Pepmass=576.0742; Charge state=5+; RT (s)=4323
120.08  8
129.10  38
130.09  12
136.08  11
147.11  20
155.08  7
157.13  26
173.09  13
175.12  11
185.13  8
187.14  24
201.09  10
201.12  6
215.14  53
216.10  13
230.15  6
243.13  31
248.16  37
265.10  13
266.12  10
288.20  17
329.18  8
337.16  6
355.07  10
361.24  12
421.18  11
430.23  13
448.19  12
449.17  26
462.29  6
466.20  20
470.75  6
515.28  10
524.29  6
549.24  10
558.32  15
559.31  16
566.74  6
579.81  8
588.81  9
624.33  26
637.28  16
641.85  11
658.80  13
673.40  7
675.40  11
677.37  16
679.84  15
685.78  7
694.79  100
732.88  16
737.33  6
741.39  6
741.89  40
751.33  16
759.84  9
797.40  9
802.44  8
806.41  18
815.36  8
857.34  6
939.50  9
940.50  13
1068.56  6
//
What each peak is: 147.11 y1; 248.16 y2; 361.24 y3; 462.29 y4; 675.40 y6; 524.29 y9^2; 588.81 y10^2; 624.33 y11^2; 185.13 b2; 637.28 b11^2; 694.79 b12^2; 751.33 b13^2; 815.36 b14^2; 129.10 y1-H2O; 130.09 y1-NH3; 230.15 y2-H2O; 558.32 y5-H2O; 559.31 y5-NH3; 515.28 y9-H2O^2; 579.81 y10-H2O^2; 679.84 y12-NH3^2; 685.78 b12-H2O^2; 157.13 a2; 329.18 int NTL; 337.16 int AHQ; 430.23 int NTLT
Proposed peptides: {"ALQEAHQQTLDDLQAEEDKVNTLTK, carrying a calcium ion in place of two protons (+37.947 Da) at an undetermined site": 0.90}

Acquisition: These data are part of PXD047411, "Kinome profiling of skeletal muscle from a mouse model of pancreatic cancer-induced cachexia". In terms of species, the sample is from Mus musculus. The proteins were cleaved with trypsin. The instrument was Q Exactive HF, and the fragmentation method was HCD.